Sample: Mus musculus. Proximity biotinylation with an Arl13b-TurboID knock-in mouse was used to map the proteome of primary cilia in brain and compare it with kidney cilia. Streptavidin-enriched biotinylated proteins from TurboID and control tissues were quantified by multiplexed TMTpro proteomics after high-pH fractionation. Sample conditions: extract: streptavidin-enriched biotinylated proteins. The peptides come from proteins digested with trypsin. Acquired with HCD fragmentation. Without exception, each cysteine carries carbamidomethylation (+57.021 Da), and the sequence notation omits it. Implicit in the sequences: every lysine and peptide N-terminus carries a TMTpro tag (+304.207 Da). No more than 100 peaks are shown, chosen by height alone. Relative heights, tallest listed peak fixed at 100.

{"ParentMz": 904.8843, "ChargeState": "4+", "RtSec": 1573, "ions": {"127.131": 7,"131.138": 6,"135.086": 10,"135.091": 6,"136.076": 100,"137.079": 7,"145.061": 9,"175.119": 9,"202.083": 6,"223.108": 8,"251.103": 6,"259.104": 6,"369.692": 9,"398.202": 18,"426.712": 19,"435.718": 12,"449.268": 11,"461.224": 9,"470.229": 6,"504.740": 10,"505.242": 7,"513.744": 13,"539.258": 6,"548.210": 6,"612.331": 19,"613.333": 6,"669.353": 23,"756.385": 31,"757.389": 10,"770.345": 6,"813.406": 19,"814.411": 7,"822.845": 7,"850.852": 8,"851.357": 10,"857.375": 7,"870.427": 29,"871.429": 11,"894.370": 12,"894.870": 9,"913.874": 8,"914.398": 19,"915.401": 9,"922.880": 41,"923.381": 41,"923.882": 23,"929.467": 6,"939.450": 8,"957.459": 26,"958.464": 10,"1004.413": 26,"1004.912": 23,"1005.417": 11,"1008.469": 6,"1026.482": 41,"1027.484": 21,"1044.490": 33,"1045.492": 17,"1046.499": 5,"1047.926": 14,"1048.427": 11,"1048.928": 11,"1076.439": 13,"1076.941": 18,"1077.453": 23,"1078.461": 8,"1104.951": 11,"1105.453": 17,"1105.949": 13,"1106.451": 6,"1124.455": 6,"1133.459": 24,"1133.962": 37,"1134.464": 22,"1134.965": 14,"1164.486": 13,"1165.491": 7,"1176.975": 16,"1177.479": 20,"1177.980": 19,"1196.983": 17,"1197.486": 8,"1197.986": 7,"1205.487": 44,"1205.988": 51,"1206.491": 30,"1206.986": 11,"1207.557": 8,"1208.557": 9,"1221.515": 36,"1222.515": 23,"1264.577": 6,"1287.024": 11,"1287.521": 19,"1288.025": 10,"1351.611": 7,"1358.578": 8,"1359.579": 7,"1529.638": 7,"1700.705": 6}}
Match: GSYGSGGSSYGSGGGSYGSGGGGGGHGSYGSGSSSGGYR
Probability correct: 99%
Other possibilities: n/a
Monoisotopic mass: 3615.5080 Da
Precursor error: +0.0 ppm
Protein match: Keratin, type II cytoskeletal 1 (KRT1, P04264)
Protein positions: 550-588
Protein's organism: Homo sapiens
Order not shown by the fragments: G1-S2, S28-Y29, G32-S34, S35-Y38
Explained peaks: reporter at 127.13; reporter at 131.14; imm Y at 136.08; imm Y M+1 at 137.08; int(GS) at 145.06; y1 at 175.12; int(GSG) at 202.08; int(SY-CO) at 223.11; int(SY) at 251.10; int(GSGG) at 259.10; b2 at 449.27; y5 at 539.26; b3 at 612.33; b3 M+1 at 613.33; b4 at 669.35; b5 at 756.39; b5 M+1 at 757.39; y8 at 770.35; b6 at 813.41; b6 M+1 at 814.41; y20++ at 850.85; y20++ M+1 at 851.36; y9 at 857.38; b7 at 870.43; b7 M+1 at 871.43; y21++ at 894.37; y21++ M+1 at 894.87; y22-H2O++ at 913.87; y10 at 914.40; y10 M+1 at 915.40; y22++ at 922.88; y22++ M+1 at 923.38; y22++ M+2 at 923.88; a8 at 929.47; b8-H2O at 939.45; b8 at 957.46; b8 M+1 at 958.46; y23++ at 1004.41; y23++ M+1 at 1004.91; y23++ M+2 at 1005.42; b9-H2O at 1026.48; b9-H2O M+1 at 1027.48; b9 at 1044.49; b9 M+1 at 1045.49; b9 M+2 at 1046.50; y24++ at 1047.93; y24++ M+1 at 1048.43; y24++ M+2 at 1048.93; y25++ at 1076.44; y25++ M+1 at 1076.94; y26++ at 1104.95; y26++ M+1 at 1105.45; y26++ M+2 at 1105.95; y26++ M+3 at 1106.45; y27-H2O++ at 1124.46; y27++ at 1133.46; y27++ M+1 at 1133.96; y27++ M+2 at 1134.46; y27++ M+3 at 1134.97; y12 at 1164.49; y12 M+1 at 1165.49; y28++ at 1176.98; y28++ M+1 at 1177.48; y28++ M+2 at 1177.98; y29-NH3++ at 1196.98; y29-NH3++ M+1 at 1197.49; y29-NH3++ M+2 at 1197.99; y29++ at 1205.49; y29++ M+1 at 1205.99; y29++ M+2 at 1206.49; y29++ M+3 at 1206.99; b10 at 1207.56; b10 M+1 at 1208.56; y13 at 1221.52; y13 M+1 at 1222.52; b11 at 1264.58; y30++ at 1287.02; y30++ M+1 at 1287.52; y30++ M+2 at 1288.03; b12 at 1351.61; y14 at 1358.58; y14 M+1 at 1359.58; y17 at 1529.64; y20 at 1700.71